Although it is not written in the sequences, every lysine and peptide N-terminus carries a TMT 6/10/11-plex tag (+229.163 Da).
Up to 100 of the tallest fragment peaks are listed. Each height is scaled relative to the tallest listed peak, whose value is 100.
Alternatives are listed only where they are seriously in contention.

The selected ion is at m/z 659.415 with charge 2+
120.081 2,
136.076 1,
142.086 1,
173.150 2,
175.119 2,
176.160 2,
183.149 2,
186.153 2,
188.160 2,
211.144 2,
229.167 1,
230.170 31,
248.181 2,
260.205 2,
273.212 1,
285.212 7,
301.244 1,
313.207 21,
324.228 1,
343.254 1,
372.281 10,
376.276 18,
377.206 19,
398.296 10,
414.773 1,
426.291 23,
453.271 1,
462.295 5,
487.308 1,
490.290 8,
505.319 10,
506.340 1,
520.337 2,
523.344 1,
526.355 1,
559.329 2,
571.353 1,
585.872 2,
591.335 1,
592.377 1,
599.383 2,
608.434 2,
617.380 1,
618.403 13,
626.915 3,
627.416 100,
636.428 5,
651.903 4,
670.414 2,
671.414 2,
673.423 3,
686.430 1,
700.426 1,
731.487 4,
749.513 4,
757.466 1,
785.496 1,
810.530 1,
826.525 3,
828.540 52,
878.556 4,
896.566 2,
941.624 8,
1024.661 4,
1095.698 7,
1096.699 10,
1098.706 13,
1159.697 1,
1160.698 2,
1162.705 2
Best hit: M(ox)IPILEK
Est. probability: 50%
Not ruled out: M(ox)LPILEK (prob. 50%)
Leucine and isoleucine cannot be told apart here.
Identified fragments under the best match: 376.28 [y1] | 505.32 [y2] | 618.40 [y3] | 731.49 [y4] | 828.54 [y5] | 414.77 [y5++] | 941.62 [y6] | 377.21 [b1] | 490.29 [b2] | 700.43 [b4] | 487.31 [y2-H2O] | 810.53 [y5-H2O] | 426.29 [b2-CH4SO] | 523.34 [b3-CH4SO] | 636.43 [b4-CH4SO] | 749.51 [b5-CH4SO] | 878.56 [b6-CH4SO] | 462.30 [a2] | 627.42 [prec-CH4SO++] | 324.23 [IPI internal] | 453.27 [PILE internal] | 230.17 [intact tag]

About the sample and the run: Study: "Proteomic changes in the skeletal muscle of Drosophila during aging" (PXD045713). Source species: Drosophila melanogaster. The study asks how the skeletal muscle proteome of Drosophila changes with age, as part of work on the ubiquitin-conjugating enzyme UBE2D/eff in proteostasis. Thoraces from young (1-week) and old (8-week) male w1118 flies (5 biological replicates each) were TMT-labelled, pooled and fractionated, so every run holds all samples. Experimental condition: run type: fraction series; strain: w1118; material: thorax (skeletal muscle), male; mixed conditions: age 1 week and 8 weeks; fraction: 11. Protein cleavage by trypsin. Fragment spectra were generated by HCD and measured on Orbitrap Fusion.